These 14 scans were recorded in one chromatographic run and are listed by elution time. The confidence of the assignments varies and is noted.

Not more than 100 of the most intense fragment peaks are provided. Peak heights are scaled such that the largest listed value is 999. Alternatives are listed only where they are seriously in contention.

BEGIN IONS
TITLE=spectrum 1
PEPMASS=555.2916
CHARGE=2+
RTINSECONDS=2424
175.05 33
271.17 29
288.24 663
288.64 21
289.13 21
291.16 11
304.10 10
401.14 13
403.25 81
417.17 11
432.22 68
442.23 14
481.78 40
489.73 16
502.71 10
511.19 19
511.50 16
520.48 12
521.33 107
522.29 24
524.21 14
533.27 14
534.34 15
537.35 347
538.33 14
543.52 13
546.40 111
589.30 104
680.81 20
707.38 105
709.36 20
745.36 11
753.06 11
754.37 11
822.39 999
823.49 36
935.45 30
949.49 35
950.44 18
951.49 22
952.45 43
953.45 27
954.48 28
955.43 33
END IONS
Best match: [TMTpro]-TDADDLR
Confidence: low, 55%
Observed mass: 1108.569 Da
Interpreted peaks: 822.39 b5; 288.24 y2; 546.40 prec-H2O 2+; 521.33 b2; 707.38 b4; 589.30 y5; 403.25 y3; 823.49 b5 isotope; 175.05 y1; 935.45 b6; 271.17 y2-NH3; 522.29 b2 isotope

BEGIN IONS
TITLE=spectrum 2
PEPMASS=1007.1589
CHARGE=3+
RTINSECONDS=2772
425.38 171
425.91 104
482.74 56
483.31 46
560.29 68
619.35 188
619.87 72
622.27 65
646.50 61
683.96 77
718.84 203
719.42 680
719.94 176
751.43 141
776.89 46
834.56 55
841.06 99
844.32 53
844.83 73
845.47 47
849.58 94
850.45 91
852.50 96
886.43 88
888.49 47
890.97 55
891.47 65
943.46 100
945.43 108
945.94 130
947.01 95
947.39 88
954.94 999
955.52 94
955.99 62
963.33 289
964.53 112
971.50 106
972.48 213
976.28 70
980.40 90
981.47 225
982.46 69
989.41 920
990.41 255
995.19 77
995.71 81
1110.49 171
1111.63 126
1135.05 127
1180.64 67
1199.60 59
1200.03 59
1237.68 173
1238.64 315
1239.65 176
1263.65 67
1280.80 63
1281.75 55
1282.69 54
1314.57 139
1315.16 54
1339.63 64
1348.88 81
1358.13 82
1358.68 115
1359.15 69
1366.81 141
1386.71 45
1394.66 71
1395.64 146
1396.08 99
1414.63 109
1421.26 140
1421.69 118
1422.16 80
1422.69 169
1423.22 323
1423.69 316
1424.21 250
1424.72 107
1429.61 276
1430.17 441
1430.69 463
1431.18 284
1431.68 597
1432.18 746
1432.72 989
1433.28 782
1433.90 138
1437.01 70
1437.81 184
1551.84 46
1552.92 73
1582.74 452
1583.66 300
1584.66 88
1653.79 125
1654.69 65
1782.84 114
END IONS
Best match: [TMTpro]-STEETEEQTQDAQGSEDLK[TMTpro]ER isolated at M+1
Confidence: fairly high, 90%
Modifications: a TMTpro tag on the N-terminus and a TMTpro tag on K19
Explained intensity: 29%
Backbone bonds with an ion: 17 of 20
Observed mass: 3018.455 Da (M+1 peak)
Order not shown by the fragments: S15-D17, L18-K19
Interpreted peaks: 954.94 y14 2+; 1582.74 b11; 1238.64 b8; 1583.66 b11 isotope; 963.33 b15 2+ or b6-H2O; 981.47 b6; 718.84 y10 2+; 619.35 y8 2+; 1239.65 b8 isotope; 1237.68 y8; 425.38 y4 2+; 1110.49 b7; 1422.69 b20 2+; 751.43 b4; 1314.57 y20 2+; 1111.63 b7 isotope; 1653.79 b12; 852.50 b5; 849.58 y4; 1358.13 b19 2+; 982.46 b6 isotope; 1180.64 y7; 1263.65 y19 2+; 1654.69 b12 isotope; 622.27 b3; 1339.63 b9; 834.56 b5-H2O; 890.97 y13 2+; 1551.84 y11

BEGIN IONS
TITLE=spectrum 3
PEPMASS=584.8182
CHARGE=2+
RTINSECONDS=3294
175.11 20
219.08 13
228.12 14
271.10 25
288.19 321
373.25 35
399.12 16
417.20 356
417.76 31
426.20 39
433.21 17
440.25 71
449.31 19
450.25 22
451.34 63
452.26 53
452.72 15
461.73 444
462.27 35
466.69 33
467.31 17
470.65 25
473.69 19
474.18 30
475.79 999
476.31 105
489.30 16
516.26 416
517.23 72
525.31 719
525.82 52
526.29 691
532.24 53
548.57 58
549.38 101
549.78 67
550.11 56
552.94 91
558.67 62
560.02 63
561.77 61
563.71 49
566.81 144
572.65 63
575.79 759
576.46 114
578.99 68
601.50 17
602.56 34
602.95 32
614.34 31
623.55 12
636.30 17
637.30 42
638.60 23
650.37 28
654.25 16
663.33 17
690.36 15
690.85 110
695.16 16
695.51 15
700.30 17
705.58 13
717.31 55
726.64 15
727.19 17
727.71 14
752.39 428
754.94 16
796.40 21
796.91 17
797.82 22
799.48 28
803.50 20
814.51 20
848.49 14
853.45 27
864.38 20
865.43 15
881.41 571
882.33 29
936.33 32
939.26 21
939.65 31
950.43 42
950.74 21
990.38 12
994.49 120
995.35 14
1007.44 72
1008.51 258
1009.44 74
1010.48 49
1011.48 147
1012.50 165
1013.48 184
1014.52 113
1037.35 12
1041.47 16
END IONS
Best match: [TMTpro]-FQGDELR
Confidence: low, 55%
Observed mass: 1167.622 Da
Interpreted peaks: 575.79 prec-H2O 2+; 881.41 b5; 752.39 b4; 417.20 y3; 288.19 y2; 994.49 b6; 717.31 y6; 532.24 y4; 452.26 b1; 637.30 b3; 882.33 b5 isotope; 853.45 a5; 271.10 y2-NH3; 175.11 y1; 864.38 b5-NH3; 995.35 b6 isotope

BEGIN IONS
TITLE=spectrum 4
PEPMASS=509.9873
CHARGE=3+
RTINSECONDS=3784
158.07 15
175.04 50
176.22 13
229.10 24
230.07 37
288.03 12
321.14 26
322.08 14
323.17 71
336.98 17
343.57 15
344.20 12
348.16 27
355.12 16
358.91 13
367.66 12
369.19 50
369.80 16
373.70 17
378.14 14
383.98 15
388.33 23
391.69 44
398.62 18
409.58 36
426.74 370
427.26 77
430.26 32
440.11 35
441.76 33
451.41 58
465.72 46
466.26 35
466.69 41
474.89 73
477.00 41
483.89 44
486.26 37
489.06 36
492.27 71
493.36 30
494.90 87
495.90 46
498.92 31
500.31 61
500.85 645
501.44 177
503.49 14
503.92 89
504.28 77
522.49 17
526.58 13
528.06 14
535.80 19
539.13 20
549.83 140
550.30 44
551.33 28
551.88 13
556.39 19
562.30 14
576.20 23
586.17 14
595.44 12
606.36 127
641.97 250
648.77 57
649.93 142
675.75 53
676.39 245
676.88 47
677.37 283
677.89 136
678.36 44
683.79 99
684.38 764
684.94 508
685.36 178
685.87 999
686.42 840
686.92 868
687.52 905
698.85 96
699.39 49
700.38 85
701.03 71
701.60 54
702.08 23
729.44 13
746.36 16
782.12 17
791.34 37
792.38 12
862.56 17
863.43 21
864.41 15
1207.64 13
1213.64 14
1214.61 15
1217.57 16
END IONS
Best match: unassigned
Observed mass: 1526.940 Da

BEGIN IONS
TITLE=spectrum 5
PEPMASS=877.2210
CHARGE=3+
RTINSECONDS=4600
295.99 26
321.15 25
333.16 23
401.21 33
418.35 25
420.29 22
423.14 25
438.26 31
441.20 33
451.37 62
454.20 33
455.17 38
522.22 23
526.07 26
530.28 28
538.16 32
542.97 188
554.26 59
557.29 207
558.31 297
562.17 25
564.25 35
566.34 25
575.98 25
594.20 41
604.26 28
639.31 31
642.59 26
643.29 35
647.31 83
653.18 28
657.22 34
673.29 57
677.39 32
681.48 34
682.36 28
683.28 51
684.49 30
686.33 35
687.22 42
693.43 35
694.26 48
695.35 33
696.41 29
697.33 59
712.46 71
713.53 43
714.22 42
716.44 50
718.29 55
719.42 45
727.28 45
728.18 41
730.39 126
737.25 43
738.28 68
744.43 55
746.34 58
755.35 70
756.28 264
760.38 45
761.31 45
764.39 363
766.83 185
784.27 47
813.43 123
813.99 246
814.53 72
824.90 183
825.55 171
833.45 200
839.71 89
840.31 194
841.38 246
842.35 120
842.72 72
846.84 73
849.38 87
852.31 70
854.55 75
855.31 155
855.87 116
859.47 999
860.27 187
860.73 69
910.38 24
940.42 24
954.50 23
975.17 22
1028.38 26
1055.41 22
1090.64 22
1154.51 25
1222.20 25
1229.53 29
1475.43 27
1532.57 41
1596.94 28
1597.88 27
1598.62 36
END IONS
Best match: unknown
Observed mass: 2628.641 Da

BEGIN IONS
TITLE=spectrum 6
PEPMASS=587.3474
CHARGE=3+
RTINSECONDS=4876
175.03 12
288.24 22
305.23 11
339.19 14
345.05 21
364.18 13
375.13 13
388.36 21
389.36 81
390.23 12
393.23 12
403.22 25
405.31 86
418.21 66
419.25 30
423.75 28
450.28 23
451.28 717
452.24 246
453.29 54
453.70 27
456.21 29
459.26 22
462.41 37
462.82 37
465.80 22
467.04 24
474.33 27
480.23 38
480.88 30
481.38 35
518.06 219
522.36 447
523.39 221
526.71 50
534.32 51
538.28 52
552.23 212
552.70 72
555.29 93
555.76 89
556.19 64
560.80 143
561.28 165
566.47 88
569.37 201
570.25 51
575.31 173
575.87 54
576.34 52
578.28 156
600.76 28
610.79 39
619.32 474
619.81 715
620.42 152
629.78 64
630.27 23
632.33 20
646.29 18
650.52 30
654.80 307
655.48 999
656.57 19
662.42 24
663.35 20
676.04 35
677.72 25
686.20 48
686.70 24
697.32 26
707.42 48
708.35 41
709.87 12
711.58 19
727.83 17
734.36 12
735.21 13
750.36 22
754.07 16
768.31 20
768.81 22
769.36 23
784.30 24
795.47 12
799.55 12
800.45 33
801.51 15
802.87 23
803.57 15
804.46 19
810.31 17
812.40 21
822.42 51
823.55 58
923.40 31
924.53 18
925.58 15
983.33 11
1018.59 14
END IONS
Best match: unknown
Observed mass: 1759.020 Da

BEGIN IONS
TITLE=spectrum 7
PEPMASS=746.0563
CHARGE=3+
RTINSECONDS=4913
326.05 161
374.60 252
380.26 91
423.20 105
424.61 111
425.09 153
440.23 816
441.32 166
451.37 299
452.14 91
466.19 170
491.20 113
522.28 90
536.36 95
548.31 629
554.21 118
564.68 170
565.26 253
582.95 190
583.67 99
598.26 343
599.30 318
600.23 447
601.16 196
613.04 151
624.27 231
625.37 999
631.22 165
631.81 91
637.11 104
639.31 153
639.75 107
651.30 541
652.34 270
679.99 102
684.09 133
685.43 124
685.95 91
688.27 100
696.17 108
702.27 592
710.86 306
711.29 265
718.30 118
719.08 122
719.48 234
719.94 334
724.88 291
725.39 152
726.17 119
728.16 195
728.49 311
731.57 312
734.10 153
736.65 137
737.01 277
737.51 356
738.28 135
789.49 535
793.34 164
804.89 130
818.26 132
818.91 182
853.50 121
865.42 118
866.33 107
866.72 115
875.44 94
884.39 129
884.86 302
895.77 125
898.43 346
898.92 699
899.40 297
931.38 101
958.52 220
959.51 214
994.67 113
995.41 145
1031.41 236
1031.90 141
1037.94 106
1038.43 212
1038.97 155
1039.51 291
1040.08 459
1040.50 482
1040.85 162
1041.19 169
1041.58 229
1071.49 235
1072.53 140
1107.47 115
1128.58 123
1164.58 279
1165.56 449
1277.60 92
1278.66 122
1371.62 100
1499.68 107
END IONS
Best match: unassigned
Observed mass: 2235.147 Da

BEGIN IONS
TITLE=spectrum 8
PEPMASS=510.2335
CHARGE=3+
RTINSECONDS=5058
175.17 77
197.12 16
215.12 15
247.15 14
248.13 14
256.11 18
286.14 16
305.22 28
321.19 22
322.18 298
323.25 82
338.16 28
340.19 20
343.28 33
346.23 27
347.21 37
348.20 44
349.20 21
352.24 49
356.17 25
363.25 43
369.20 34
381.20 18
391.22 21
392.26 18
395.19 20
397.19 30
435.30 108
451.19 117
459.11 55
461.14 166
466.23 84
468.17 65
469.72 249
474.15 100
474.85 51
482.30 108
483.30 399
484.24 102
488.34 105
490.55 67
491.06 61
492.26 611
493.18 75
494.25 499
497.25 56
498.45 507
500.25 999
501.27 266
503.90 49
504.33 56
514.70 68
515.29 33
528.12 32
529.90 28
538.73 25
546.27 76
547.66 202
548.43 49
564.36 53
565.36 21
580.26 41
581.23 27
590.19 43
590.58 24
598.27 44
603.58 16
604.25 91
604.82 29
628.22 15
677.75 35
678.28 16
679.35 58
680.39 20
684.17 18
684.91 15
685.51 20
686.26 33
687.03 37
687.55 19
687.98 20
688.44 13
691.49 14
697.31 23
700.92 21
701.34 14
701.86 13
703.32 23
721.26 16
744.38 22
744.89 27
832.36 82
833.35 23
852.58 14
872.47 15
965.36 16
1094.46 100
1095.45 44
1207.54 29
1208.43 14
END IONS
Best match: unidentified
Observed mass: 1527.679 Da

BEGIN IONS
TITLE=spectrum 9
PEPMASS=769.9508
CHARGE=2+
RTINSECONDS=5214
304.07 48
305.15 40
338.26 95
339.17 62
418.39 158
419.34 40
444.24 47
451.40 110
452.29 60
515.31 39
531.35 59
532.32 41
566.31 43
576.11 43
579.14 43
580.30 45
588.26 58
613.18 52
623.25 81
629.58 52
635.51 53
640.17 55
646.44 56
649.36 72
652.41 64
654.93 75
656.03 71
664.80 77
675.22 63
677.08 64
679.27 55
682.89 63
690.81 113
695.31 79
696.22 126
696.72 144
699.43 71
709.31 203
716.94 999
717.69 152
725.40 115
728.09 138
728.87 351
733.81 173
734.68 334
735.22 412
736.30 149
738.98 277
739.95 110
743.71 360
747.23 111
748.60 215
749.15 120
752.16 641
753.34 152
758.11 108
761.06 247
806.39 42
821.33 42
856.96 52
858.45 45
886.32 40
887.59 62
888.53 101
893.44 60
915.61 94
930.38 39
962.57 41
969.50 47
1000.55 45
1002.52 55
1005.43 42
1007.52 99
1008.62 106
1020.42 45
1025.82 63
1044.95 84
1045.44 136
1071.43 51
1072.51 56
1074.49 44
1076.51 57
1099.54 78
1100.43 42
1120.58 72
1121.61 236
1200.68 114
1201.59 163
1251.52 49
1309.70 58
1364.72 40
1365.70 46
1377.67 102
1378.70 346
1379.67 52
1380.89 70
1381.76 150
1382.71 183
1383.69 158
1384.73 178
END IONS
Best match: no peptide assigned
Observed mass: 1537.887 Da

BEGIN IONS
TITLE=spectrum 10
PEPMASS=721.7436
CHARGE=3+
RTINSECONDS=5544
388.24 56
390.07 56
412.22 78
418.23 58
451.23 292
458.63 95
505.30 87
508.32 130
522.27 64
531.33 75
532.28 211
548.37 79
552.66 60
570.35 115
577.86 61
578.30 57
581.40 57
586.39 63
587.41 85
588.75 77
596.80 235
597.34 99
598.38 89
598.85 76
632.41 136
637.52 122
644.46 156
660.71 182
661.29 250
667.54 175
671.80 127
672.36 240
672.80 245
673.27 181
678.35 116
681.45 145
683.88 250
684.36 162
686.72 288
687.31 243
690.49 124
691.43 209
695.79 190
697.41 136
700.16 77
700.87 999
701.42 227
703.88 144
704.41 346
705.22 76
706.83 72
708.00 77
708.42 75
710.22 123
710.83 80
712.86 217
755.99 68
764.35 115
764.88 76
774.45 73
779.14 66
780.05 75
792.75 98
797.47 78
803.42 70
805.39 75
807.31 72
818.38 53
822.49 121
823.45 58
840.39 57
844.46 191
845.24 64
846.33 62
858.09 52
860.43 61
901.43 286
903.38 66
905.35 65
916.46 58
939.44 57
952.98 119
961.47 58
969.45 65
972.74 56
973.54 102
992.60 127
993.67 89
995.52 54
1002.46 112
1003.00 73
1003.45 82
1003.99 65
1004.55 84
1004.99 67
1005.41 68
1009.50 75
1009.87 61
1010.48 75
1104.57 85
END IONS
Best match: not identified
Observed mass: 2162.209 Da

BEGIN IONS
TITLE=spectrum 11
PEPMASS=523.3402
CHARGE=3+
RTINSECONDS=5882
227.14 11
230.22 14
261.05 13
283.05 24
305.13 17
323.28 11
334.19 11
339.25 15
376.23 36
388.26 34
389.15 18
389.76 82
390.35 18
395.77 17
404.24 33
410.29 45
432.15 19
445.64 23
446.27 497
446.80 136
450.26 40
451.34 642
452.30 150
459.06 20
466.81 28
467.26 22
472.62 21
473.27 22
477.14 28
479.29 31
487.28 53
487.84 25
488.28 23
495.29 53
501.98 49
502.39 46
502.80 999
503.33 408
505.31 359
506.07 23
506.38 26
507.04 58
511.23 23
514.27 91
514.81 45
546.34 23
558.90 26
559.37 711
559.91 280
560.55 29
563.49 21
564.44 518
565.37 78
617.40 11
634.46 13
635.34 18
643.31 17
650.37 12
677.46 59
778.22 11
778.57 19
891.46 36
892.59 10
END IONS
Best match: [TMTpro]-RTIESLIK[TMTpro]
Confidence: low, 45%
Observed mass: 1566.999 Da
Interpreted peaks: 502.80 b6 2+; 559.37 b7 2+; 451.34 y1; 564.44 y2; 446.27 b5 2+; 452.30 y1 isotope; 565.37 y2 isotope; 677.46 y3; 891.46 b5; 892.59 b5 isotope

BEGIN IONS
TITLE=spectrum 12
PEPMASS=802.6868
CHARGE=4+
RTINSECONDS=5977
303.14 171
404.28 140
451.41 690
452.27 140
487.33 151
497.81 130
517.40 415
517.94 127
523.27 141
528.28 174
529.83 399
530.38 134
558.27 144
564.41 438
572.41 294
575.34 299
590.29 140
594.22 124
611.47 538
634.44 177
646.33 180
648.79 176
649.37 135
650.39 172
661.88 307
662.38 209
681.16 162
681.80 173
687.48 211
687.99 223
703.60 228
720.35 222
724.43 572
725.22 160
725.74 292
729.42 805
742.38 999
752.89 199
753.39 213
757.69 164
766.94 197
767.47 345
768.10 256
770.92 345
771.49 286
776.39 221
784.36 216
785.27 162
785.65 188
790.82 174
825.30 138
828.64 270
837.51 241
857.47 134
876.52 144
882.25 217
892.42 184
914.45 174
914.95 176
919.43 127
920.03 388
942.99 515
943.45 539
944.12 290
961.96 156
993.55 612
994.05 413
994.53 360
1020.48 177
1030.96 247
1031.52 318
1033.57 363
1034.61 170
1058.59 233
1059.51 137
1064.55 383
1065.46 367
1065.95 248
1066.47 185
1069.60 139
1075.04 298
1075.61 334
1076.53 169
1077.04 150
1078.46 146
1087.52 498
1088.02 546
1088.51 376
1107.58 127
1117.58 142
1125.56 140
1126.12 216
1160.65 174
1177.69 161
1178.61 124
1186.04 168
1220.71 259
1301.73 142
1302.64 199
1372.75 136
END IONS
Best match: no confident match
Observed mass: 3206.718 Da

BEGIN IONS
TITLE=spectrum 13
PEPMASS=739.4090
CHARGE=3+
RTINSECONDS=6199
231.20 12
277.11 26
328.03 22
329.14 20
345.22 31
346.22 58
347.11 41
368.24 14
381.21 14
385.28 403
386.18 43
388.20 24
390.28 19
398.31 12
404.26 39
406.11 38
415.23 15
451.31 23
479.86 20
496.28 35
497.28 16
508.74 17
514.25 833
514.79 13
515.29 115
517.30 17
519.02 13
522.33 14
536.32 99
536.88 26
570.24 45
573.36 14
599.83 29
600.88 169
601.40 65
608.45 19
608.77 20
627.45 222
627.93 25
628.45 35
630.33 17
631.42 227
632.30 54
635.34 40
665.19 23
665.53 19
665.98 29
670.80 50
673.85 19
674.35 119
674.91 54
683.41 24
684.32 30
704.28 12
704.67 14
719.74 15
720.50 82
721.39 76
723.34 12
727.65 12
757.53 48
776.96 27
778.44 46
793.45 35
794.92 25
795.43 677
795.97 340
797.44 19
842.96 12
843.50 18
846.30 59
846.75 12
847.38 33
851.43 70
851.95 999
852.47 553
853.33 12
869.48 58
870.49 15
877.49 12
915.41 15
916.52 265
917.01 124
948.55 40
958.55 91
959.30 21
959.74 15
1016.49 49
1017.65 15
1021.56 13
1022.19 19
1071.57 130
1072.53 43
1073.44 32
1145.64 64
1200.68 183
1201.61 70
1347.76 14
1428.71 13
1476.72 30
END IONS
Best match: no reliable match
Observed mass: 2215.205 Da

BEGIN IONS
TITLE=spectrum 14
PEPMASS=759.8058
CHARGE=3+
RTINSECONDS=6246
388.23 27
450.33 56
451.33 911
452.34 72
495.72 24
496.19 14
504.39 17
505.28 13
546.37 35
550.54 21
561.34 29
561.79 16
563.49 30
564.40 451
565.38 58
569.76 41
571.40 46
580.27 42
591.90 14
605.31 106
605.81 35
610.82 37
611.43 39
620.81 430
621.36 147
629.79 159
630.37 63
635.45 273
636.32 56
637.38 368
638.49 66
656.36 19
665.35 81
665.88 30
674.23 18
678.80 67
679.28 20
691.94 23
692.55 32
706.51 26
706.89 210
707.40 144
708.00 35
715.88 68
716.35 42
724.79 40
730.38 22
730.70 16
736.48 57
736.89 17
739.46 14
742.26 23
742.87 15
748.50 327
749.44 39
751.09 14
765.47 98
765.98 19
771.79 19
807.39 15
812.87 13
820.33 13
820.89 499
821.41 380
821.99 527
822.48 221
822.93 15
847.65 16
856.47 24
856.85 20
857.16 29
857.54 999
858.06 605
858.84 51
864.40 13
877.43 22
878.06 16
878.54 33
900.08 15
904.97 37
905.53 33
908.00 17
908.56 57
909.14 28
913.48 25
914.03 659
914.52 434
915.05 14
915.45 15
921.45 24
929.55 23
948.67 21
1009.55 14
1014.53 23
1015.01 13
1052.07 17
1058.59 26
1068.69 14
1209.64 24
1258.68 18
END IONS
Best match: unassigned
Observed mass: 2276.396 Da

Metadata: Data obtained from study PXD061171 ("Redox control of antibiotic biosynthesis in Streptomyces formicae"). Sampled organism(s): Streptomyces formicae. Recorded for this sample: material: whole-cell biomass; medium: SFM agar; time: 5 days growth. For digestion, trypsin was used. The peptide ions were fragmented by CID; the mass spectrometer was Orbitrap Eclipse. Fragments were measured at unit resolution, so match them within 0.5 m/z.